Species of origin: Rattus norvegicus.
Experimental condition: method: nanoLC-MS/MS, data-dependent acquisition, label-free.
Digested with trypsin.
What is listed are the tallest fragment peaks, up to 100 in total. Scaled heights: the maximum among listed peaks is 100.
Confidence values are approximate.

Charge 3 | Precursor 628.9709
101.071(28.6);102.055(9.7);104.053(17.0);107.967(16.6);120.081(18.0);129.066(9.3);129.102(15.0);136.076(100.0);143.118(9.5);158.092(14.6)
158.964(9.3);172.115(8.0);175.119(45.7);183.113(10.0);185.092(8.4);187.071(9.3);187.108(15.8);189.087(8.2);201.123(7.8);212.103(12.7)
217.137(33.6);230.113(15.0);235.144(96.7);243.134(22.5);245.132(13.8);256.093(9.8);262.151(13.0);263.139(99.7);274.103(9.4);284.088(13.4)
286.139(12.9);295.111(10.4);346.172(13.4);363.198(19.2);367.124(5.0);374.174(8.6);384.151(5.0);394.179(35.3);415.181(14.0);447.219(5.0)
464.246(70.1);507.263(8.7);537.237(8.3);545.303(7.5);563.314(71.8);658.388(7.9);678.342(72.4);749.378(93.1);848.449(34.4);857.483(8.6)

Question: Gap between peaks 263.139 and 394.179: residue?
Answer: The spacing of 131.040 matches methionine (M), whose residue mass is 131.040.

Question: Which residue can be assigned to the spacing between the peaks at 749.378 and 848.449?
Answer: The peaks are 99.071 apart, matching valine (V) with residue mass 99.068.

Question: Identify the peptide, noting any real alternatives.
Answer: VYMLEGDTQVADVTTSR [99%]

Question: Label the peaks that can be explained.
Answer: 101.07 (Imm-Q), 102.06 (Imm-E), 104.05 (Imm-M), 136.08 (Imm-Y), 158.09 (y1-NH3), 175.12 (y1), 183.11 (int(VT-H2O)), 187.07 (int(EG)), 189.09 (int(TS)), 201.12 (int(VT)), 212.10 (int(TQ-H2O)), 230.11 (int(TQ)), 235.14 (a2), 243.13 (int(LE)), 245.13 (b2-H2O), 256.09 (int(GDT-H2O)), 262.15 (y2), 263.14 (b2), 274.10 (int(GDT)), 286.14 (int(VAD)), 295.11 (int(YM)), 346.17 (y3-NH3), 363.20 (y3), 374.17 (int(MLE)), 394.18 (b3), 415.18 (int(LEGD)), 447.22 (y4-NH3), 464.25 (y4), 507.26 (b4), 537.24 (int(YMLE)), 545.30 (y5-H2O), 563.31 (y5), 678.34 (y6), 749.38 (y7), 848.45 (y8)

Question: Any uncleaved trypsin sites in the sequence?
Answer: Zero missed sites.

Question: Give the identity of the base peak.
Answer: That's Imm-Y at m/z 136.076, in other words the immonium ion of tyrosine.

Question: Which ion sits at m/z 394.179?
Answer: The peak at m/z 394.179 comes from b3, that is, the first 3 residues (VYM), charge 1+.

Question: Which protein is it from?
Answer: Fatty acid synthase (Fasn, P12785), residues 1067 to 1083.